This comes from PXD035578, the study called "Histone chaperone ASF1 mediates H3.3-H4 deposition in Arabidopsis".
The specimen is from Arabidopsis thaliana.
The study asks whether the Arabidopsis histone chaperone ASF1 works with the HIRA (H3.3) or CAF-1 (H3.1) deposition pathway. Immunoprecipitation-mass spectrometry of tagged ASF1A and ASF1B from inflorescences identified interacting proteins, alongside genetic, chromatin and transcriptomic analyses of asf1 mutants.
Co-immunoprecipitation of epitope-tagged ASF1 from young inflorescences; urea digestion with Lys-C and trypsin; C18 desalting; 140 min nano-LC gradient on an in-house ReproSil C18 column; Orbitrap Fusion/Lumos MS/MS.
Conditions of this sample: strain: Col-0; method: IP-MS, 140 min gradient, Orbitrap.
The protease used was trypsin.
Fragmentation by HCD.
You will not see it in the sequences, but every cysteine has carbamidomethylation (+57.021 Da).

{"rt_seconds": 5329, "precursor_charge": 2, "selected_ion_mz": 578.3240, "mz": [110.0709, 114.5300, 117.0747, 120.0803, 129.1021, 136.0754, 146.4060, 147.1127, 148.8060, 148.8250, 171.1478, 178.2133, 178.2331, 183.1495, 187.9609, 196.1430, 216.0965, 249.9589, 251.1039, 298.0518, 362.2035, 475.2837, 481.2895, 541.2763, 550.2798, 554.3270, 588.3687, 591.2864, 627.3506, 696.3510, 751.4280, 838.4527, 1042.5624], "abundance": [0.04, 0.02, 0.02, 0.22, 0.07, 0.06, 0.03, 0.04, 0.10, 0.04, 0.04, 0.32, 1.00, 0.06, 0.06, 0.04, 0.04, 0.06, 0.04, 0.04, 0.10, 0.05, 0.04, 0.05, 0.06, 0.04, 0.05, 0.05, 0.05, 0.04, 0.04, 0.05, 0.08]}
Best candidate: IGFSYLISQK
Confidence: firm
Not ruled out: none close
Modifications: none | Calculated monoisotopic mass: 1154.6336 Da | Mass error: -0.1 ppm | Share of listed intensity explained: 25% | Neutral mass: 1154.633 Da | Stretches of unproven order: G2-F3, S8-Q9
Explained peaks: 120.08 -> imm F, 129.10 -> y(1)-H2O, 136.08 -> imm Y, 147.11 -> y(1), 362.20 -> y(3), 475.28 -> y(4), 588.37 -> y(5), 751.43 -> y(6), 838.45 -> y(7), 1042.56 -> y(9)